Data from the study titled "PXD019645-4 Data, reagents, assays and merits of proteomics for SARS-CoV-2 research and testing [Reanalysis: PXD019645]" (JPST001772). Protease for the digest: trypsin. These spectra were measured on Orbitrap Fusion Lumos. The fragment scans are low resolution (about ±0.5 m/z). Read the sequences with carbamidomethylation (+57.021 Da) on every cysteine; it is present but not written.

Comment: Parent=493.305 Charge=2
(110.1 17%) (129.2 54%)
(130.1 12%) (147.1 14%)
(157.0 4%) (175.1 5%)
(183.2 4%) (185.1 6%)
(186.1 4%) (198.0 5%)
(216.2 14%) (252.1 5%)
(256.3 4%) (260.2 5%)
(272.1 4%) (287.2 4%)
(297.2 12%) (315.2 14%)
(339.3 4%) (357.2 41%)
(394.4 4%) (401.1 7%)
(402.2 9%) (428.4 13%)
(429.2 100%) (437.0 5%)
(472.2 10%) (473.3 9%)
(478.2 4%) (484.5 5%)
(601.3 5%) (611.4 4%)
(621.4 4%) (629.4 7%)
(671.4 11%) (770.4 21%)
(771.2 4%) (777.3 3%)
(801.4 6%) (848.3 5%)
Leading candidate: SKVNTVPLK [99%]
Calculated mass: 984.5968 Da | Backbone bonds with an ion: 6 of 8 | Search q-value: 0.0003 | Stretches of unproven order: S1-K2, T5-V6
Interpreted peaks: 147.1: y1+, 260.2: y2+, 357.2: y3+, 671.4: y6+, 770.4: y7+, 216.2: b2+, 315.2: b3+, 429.2: b4+, 629.4: b6+, 129.2: y1-H2O+, 198.0: b2-H2O+, 297.2: b3-H2O+, 611.4: b6-H2O+, 287.2: a3+, 484.5: precursor-H2O++, 771.2: y7+ isotope